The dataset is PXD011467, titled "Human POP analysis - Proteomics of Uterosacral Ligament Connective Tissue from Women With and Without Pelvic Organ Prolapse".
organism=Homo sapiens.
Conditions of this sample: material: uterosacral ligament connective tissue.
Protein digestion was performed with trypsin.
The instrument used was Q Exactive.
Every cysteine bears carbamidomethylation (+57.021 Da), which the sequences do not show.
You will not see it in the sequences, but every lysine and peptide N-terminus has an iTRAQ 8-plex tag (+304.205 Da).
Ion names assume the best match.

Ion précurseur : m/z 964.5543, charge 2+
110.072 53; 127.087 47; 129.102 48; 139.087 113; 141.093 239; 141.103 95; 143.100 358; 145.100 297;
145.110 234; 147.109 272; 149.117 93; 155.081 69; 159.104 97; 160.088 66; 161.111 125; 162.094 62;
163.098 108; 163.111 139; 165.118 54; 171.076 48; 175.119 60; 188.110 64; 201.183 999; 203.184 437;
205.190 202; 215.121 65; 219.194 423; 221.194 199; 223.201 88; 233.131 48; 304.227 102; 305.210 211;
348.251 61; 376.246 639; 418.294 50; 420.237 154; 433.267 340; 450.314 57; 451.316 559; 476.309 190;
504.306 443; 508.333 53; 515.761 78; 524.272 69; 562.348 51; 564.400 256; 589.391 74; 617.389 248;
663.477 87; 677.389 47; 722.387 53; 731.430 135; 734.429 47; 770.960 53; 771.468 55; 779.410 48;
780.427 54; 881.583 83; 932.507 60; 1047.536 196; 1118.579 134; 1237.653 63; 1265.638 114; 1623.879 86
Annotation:
mz,ion
451.316,y1
564.400,y2
663.477,y3
881.583,y5
376.246,b1
433.267,b2
504.306,b3
617.389,b4
731.430,b5
932.507,b7
1047.536,b8
1118.579,b9
1265.638,b10
348.251,a1
476.309,a3
589.391,a4
305.210,cleaved tag
Suggested sequence: AGALNSNDAFVLK (prob. 99%)
Modified residues: only the fixed ones
Monoisotopic mass: 1927.0988 Da
Error: -2.5 ppm
Matched intensity: 38%
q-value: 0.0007
Neutral mass: 1927.094 Da
Order not shown by the fragments: S6-N7